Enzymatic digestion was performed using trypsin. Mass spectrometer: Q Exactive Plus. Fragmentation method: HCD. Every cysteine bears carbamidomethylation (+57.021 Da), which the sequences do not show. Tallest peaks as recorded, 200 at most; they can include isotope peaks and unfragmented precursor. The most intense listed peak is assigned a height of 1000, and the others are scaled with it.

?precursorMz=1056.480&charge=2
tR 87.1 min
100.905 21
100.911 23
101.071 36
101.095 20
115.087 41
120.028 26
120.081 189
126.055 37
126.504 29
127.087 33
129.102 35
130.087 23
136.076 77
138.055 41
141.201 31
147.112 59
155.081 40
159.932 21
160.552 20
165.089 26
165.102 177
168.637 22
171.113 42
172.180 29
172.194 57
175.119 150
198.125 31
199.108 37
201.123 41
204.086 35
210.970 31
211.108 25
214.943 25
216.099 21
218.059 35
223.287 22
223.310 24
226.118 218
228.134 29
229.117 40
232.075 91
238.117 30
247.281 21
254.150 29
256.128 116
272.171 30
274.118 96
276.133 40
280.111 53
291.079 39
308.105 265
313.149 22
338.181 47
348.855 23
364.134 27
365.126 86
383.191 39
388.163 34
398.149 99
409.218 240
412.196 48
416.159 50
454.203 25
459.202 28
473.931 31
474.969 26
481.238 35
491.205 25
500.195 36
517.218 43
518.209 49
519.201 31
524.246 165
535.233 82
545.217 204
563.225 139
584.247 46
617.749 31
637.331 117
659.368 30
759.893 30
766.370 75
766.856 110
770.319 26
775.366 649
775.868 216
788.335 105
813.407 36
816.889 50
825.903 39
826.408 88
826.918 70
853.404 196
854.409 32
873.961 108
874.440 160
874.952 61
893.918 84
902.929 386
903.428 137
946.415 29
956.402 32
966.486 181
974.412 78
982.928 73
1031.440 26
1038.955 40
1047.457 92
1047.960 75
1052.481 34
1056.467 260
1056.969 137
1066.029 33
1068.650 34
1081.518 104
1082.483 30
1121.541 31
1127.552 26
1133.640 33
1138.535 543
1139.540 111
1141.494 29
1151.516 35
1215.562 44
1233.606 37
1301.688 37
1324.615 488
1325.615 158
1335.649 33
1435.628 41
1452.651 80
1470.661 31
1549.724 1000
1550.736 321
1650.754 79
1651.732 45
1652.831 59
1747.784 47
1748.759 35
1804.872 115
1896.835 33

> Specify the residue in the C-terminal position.
That is arginine (R).

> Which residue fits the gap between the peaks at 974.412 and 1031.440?
Spacing 57.028 -> glycine (G), residue mass 57.021.

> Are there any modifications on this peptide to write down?
No modification to report.

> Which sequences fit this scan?
FCGPTPQWGDLSEIDAYR, probability 0.99

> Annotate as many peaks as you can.
101.07 (immonium Q), 120.08 (immonium F), 127.09 (int GP-CO), 136.08 (immonium Y), 155.08 (int GP), 171.11 (int PT-CO), 175.12 (y1), 198.13 (int PQ-CO), 199.11 (int PT), 201.12 (int LS), 218.06 (int CG), 226.12 (int PQ), 229.12 (int DL), 238.12 (int GPT-H2O), 256.13 (int GPT), 280.11 (a2), 308.11 (b2), 338.18 (y2), 365.13 (b3), 409.22 (y3), 412.20 (int PQW), 416.16 (int CGPT), 524.25 (y4), 535.23 (a5), 545.22 (b5-H2O), 563.23 (b5), 584.25 (int PQWGD), 637.33 (y5), 766.37 (y6), 766.86 (y13-NH3²⁺), 770.32 (b7-H2O), 775.37 (y13²⁺), 775.87 (y13²⁺ isotope), 788.34 (b7), 816.89 (y14-H2O²⁺), 853.40 (y7), 854.41 (y7 isotope), 893.92 (y16-H2O²⁺), 902.93 (y16²⁺), 903.43 (y16²⁺ isotope), 946.42 (a8), 956.40 (b8-H2O), 966.49 (y8), 974.41 (b8), 982.93 (y17²⁺), 1031.44 (b9), 1047.46 (parent-H2O²⁺), 1047.96 (parent-H2O²⁺ isotope), 1081.52 (y9), 1138.54 (y10), 1139.54 (y10 isotope), 1324.62 (y11), 1325.62 (y11 isotope), 1435.63 (y12-NH3), 1452.65 (y12), 1549.72 (y13), 1550.74 (y13 isotope), 1650.75 (y14)

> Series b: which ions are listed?
b2, b3, b5, b7, b8 and b9.

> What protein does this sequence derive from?
C-type lectin domain-containing protein (Mp_3g13610, A0AAF6B0G3), residues 95 to 112; the same sequence is also encoded elsewhere (other genes: 1).

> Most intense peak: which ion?
The signal at m/z 1549.724 is annotated y13: the last 13 residues (PQWGDLSEIDAYR), charge 1+.